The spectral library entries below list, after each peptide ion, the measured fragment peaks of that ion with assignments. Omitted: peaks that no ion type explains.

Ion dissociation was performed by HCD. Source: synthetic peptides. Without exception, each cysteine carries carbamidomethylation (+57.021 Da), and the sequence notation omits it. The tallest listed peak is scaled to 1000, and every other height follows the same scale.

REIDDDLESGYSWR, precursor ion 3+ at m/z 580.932
[744.3154, 1000] [b6]
[755.3477, 839] [y6]
[857.4009, 606] [b7]
[574.9301, 556] [p-H2O 3+]
[668.3155, 465] [y5]
[448.2305, 322] [y3]
[884.3903, 262] [y7]
[611.2939, 261] [y4]
[986.4440, 229] [b8]
[378.1774, 187] [y6 2+]
[493.7252, 183] [b8 2+]
[429.2040, 119] [b7 2+]
[136.0759, 105] [imm(Y)]
[866.3797, 100] [y7-H2O]
[537.2420, 81] [b9 2+]
[361.1986, 78] [y2]
[372.6617, 67] [b6 2+]
[528.2352, 67] [b9-H2O 2+]
[629.2895, 66] [b5]
[1130.4963, 57] [b10]
[306.1509, 50] [y4 2+]
[243.1340, 47] [internal-EI]
[514.2625, 45] [b4]
[442.6987, 45] [y7 2+]
[433.6924, 42] [y7-H2O 2+]
[490.2361, 41] [y8-H2O 2+]
[175.1191, 40] [y1]
[399.2345, 38] [b3]
[737.3357, 33] [y6-H2O]
[484.7202, 32] [b8-H2O 2+]
[145.0607, 23] [internal-SG]
[499.2391, 22] [y8 2+]
[199.0713, 21] [internal-ES-H2O]
[369.1724, 20] [y6-H2O 2+]
[308.1238, 18] [internal-SGY]
[217.0816, 17] [internal-ES]
[231.0610, 17] [internal-DD]
[334.6613, 16] [y5 2+]
[565.7537, 16] [b10 2+]
[547.7436, 16] [y9-H2O 2+]
[839.3872, 15] [b7-H2O]
[690.8008, 14] [b12 2+]
Estimated confidence: secure

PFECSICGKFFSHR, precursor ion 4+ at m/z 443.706
[519.7507, 1000] [y8 2+]
[621.2271, 181] [b5]
[439.7381, 131] [y7 2+]
[120.0809, 121] [imm(F)]
[576.2957, 101] [y9 2+]
[346.8355, 95] [y8 3+]
[511.2415, 82] [y8-NH3 2+]
[603.2231, 81] [b5-H2O]
[510.7487, 67] [y8-H2O 2+]
[439.4512, 64] [p-NH3 4+]
[693.3492, 54] [y5]
[439.1977, 52] [p-H2O 4+]
[399.2111, 52] [y3]
[619.8094, 50] [y10 2+]
[558.9200, 48] [y13 3+]
[699.8191, 48] [y11 2+]
[534.2009, 47] [b4]
[175.1187, 40] [y1]
[546.2776, 37] [y4]
[217.1343, 36] [a2]
[133.0430, 35] [imm(C(cam))]
[384.5300, 35] [y9 3+]
[274.1209, 30] [internal-IC]
Estimated confidence: secure

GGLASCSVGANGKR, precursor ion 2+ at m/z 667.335
[658.8314, 1000] [p-NH3 2+]
[658.3379, 858] [p-H2O 2+]
[553.7708, 656] [y11 2+]
[1035.4935, 609] [y10]
[602.3384, 537] [y6]
[948.4682, 411] [y9]
[518.2563, 390] [y10 2+]
[788.4370, 358] [y8]
[228.1343, 256] [b3]
[299.1721, 234] [b4]
[1106.5415, 181] [y11]
[701.4023, 165] [y7]
[175.1186, 150] [y1]
[271.1769, 127] [a4]
[474.2791, 117] [y4]
[732.3336, 101] [b8]
[610.3100, 100] [y12 2+]
[638.8256, 96] [y13 2+]
[386.2050, 93] [b5]
[474.7412, 91] [y9 2+]
[633.2733, 88] [b7]
[545.3163, 88] [y5]
[360.2351, 85] [y3]
[528.2307, 82] [b6-H2O]
Estimated confidence: secure

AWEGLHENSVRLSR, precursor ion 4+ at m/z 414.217
[466.2488, 1000] [y12 3+]
[528.2758, 433] [y13 3+]
[423.2345, 222] [y11 3+]
[258.1241, 152] [b2]
[230.1292, 149] [a2]
[480.7658, 75] [y8 2+]
[366.5328, 72] [y9 3+]
[549.2961, 67] [y9 2+]
[634.3488, 62] [y11 2+]
[396.4582, 45] [y13 4+]
[396.7094, 35] [y13 4+ M+1]
[416.2444, 25] [y7 2+]
[409.7156, 24] [p-H2O 4+]
[404.2269, 23] [y10 3+]
[159.0920, 21] [imm(W)]
[409.9662, 19] [p-H2O 4+ M+1]
[698.8695, 19] [y12 2+]
[316.1299, 16] [internal-WE]
Estimated confidence: secure

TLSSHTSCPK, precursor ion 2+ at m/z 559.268
[187.1435, 1000] [a2]
[903.3957, 774] [y8]
[452.2014, 487] [y8 2+]
[215.1384, 309] [b2]
[592.2740, 243] [y5]
[244.1645, 199] [y2]
[550.2626, 187] [p-H2O 2+]
[816.3642, 186] [y7]
[729.3324, 184] [y6]
[365.1695, 184] [y6 2+]
[508.7437, 160] [y9 2+]
[443.1965, 148] [y8-H2O 2+]
[491.2274, 118] [y4]
[408.6860, 109] [y7 2+]
[885.3877, 82] [y8-H2O]
[356.1628, 65] [y6-H2O 2+]
[404.1953, 65] [y3]
[226.1546, 55] [y2-H2O]
[399.6809, 47] [y7-H2O 2+]
[110.0708, 45] [imm(H)]
[526.2614, 41] [b5]
[856.3623, 40] [b8-H2O]
[499.7374, 39] [y9-H2O 2+]
[129.1016, 37] [y1-H2O]
[498.2635, 36] [a5]
[302.1701, 34] [b3]
[284.1606, 33] [b3-H2O]
[413.1764, 30] [internal-SSHT]
[627.3116, 30] [b6]
[312.1294, 24] [internal-SSH]
[711.3182, 23] [y6-H2O]
[225.0973, 22] [internal-SH]
[147.1121, 22] [y1]
[508.2507, 21] [b5-H2O]
[1016.4839, 19] [y9]
[798.3526, 18] [y7-H2O]
[696.3254, 18] [b7-H2O]
[371.1918, 18] [b4-H2O]
[486.1764, 17] [internal-HTSC]
[714.3378, 17] [b7]
[574.2617, 15] [y5-H2O]
[500.2285, 13] [y9-NH3 2+]
Estimated confidence: secure

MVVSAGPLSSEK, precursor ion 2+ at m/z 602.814
[203.1206, 1000] [a2]
[231.1154, 646] [b2]
[974.5129, 639] [y10]
[875.4443, 636] [y9]
[717.3754, 374] [y7]
[788.4127, 259] [y8]
[660.3541, 145] [y6]
[450.2186, 104] [y4]
[330.1835, 82] [b3]
[363.1866, 59] [y3]
[187.1073, 56] [internal-VS]
[1073.5800, 47] [y11]
[956.5028, 35] [y10-H2O]
[857.4331, 31] [y9-H2O]
[159.1132, 27] [internal-VS-CO]
[399.2044, 27] [b4-H2O]
[171.1488, 27] [internal-VV-CO]
[417.2155, 22] [b4]
[199.1438, 20] [internal-VV]
[129.1020, 19] [y1-H2O]
[699.3622, 17] [y7-H2O]
[268.1637, 17] [internal-GPL]
[330.6810, 17] [y6 2+]
[147.1125, 16] [y1]
[169.0965, 16] [internal-VS-H2O]
[258.1444, 14] [y2-H2O]
[339.2032, 13] [internal-AGPL]
[286.1754, 13] [internal-VVS]
[487.7592, 12] [y10 2+]
[315.1649, 12] [internal-VSAG]
[478.7568, 11] [y10-H2O 2+]
[470.2401, 11] [b5-H2O]
[642.3311, 11] [b7]
Estimated confidence: secure